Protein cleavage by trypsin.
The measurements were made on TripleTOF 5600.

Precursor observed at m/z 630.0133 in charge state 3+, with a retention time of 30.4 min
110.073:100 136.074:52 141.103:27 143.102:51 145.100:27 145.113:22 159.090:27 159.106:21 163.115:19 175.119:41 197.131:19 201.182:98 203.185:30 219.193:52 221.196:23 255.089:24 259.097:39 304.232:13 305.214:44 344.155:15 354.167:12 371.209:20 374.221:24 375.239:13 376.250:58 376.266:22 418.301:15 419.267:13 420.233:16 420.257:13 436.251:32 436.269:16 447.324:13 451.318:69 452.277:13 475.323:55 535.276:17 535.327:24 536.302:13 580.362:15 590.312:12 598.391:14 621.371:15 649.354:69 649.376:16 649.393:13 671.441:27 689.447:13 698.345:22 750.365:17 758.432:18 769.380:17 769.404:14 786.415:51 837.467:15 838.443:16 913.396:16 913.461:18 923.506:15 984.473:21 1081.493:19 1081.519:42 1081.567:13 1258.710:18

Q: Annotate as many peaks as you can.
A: 451.318 y1 +K[+304.2054], 598.391 y2 +F, 436.251 b1 +[+304.2054]-M, 535.327 b2 +V, 649.354 b3 +N, 786.415 b4 +H, 420.233 y4-17(2+), 769.404 b4-17, 621.371 a3, 110.073 Imm-H, 305.214 tag ion

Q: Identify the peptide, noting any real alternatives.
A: [+304.2054]-MVNHFVEEFK[+304.2054] (confident)